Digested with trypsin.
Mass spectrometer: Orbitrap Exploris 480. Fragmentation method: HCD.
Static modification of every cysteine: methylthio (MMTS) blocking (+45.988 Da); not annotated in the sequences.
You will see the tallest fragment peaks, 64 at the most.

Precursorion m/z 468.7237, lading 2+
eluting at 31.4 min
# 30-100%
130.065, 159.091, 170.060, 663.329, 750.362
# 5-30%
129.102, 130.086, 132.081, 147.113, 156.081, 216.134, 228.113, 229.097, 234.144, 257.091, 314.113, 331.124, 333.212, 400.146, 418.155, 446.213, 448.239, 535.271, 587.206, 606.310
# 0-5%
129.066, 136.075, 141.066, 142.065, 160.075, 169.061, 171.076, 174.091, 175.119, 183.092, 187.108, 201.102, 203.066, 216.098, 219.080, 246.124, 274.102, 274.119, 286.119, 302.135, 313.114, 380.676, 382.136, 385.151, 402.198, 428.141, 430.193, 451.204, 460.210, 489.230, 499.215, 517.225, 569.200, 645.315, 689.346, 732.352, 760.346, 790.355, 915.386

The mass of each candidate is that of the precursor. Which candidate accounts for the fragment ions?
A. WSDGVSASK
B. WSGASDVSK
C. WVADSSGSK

Answer: B
b and y ions matched: 5 for A, 9 for B and 3 for C.

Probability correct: 0.99
Fragment assignments: int GA = 129.066; y1-18 = 129.102; y1-17 = 130.086; y1 = 147.113; imm. W = 159.091; int VS = 187.108; int SD = 203.066; int SGA = 216.098; y2-18 = 216.134; y2 = 234.144; a2 = 246.124; int ASD = 274.102; b2 = 274.119; int SDV = 302.135; int GASD = 331.124; y3 = 333.212; y4 = 448.239; precursor-17^2+ = 460.210; y5 = 535.271; y6 = 606.310; y7-18 = 645.315; y7 = 663.329; y8-18 = 732.352; y8 = 750.362